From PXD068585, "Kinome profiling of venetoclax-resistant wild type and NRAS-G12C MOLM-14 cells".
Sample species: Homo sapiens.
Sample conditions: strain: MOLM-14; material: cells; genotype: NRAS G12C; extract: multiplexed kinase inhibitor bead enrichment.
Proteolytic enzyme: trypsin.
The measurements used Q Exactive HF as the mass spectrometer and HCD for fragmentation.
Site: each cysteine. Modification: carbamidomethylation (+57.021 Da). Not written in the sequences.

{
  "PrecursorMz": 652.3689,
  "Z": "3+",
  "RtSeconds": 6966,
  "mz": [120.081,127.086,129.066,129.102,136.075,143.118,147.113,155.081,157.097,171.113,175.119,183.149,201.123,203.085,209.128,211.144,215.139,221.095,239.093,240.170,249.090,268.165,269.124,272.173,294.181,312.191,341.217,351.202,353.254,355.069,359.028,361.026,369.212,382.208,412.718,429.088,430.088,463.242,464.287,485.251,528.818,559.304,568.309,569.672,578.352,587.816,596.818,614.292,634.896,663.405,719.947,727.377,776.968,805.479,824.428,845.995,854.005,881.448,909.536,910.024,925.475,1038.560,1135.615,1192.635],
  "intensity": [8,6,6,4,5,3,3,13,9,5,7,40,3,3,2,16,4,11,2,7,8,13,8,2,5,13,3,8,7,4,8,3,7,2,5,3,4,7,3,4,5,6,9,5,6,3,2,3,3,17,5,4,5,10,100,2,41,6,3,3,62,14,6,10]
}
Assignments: y1 = 175.119; y2 = 272.173; y9^2+ = 528.818; y10^2+ = 578.352; y11^2+ = 634.896; y12^2+ = 663.405; y13^2+ = 719.947; y14^2+ = 776.968; y15^2+ = 805.479; y16^2+ = 854.005; y16^3+ = 569.672; b2 = 249.090; b9-18 = 881.448; a2 = 221.095; int PGN = 269.124; int PTL-18 = 294.181; int PTL = 312.191; int GPTL = 369.212; int PGNL = 382.208; immonium F = 120.081
ID: M[Oxidation]TPGNLGIVFGPTLLRPR (0.99)
Modified residues: oxidation on M1
Calculated monoisotopic mass: 1954.0822 Da
Error: +1.3 ppm
Explained intensity: 29%
Bonds covered: 10 of 17
Source protein: Rho GTPase-activating protein 45 (ARHGAP45, Q92619)
Residues: 925-942
Residues the ladder does not order: M1-T2, F10-R16